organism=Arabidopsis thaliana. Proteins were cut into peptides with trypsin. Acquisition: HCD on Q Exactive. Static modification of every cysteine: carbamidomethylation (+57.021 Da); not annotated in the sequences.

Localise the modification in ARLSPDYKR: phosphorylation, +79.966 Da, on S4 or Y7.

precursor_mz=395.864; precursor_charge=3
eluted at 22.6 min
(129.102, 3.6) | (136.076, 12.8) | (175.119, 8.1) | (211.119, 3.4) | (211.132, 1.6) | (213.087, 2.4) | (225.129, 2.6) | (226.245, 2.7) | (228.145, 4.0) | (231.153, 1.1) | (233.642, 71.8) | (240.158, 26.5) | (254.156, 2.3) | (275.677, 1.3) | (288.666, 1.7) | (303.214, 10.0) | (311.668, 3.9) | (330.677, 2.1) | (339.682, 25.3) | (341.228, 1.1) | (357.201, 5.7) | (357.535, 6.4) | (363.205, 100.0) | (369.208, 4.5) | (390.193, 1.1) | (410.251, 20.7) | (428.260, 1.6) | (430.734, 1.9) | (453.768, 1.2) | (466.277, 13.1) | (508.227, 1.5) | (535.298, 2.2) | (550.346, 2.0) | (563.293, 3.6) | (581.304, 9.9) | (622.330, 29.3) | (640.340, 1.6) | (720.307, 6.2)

Compatible with y3^2+ at 233.642, y5^2+ at 339.682 and y3 at 466.277: S4. Not compatible: Y7. Result: site S4, ARLS[Phospho]PDYKR.

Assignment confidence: confident, 99%
Fragment matches: 363.205 -> prec-98^3+ | 233.642 -> y3^2+ | 622.330 -> b6-98 | 339.682 -> y5^2+ | 410.251 -> b4-98 | 466.277 -> y3 | 136.076 -> immonium Y | 303.214 -> y2 | 581.304 -> y4 | 175.119 -> y1 | 720.307 -> b6 | 228.145 -> b2 | 311.668 -> b6-98^2+ | 563.293 -> y4-18 | 211.119 -> b2-17 | 225.129 -> y3-17^2+ | 213.087 -> internal PD | 254.156 -> b5-98^2+ | 330.677 -> y5-18^2+ | 430.734 -> y7-98^2+ | 508.227 -> b4 | 341.228 -> b3